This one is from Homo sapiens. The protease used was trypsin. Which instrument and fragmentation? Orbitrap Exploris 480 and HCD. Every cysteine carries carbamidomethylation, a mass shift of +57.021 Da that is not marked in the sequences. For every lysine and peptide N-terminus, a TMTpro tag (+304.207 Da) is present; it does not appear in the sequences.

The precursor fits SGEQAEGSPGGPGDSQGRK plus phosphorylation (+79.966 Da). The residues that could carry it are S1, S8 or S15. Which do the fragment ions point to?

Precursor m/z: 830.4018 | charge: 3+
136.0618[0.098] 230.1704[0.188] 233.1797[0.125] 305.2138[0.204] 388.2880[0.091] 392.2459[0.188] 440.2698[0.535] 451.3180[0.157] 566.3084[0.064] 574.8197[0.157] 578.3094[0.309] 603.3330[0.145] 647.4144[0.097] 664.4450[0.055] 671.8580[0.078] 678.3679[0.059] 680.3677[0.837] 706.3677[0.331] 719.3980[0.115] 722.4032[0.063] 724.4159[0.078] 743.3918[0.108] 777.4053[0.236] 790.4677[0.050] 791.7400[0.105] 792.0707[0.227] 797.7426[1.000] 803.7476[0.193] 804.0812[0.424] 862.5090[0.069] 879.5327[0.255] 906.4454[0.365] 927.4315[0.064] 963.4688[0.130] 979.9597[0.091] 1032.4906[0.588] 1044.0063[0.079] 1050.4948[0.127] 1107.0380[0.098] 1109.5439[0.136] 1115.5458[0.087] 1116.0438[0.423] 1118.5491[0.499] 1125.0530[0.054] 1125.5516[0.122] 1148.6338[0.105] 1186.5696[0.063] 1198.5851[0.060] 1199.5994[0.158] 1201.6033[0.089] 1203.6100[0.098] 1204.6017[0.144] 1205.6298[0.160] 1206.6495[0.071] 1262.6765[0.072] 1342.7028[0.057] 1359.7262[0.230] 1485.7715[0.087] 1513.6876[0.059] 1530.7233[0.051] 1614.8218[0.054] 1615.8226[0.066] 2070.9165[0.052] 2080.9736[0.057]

The assignment to S8 agrees with b3 at 578.3094, b4 at 706.3677 and b6 at 906.4454, while the assignment to S1 does not. Judged by y5^2 at 440.2698, y11^2 at 680.3677 and y5 at 879.5327, the fit is to S8 and not to S15. The location is S8: SGEQAEGS(ph)PGGPGDSQGRK.

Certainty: very strong, 99%
What each peak is: 451.3180 (y1) | 664.4450 (y3) | 879.5327 (y5) | 440.2698 (y5^2) | 1148.6338 (y8) | 574.8197 (y8^2) | 603.3330 (y9^2) | 1262.6765 (y10) | 1359.7262 (y11) | 680.3677 (y11^2) | 392.2459 (b1) | 578.3094 (b3) | 706.3677 (b4) | 777.4053 (b5) | 906.4454 (b6) | 963.4688 (b7) | 647.4144 (y3-NH3) | 862.5090 (y5-NH3) | 566.3084 (y8-NH3^2) | 1342.7028 (y11-NH3) | 671.8580 (y11-NH3^2) | 1485.7715 (y13-H3PO4) | 743.3918 (y13-H3PO4^2) | 1614.8218 (y14-H3PO4) | 1032.4906 (b8-H3PO4) | 1186.5696 (b10-H3PO4) | 797.7426 (p-H3PO4^3) | 305.2138 (cleaved tag) | 1615.8226 (y14-H3PO4 isotope)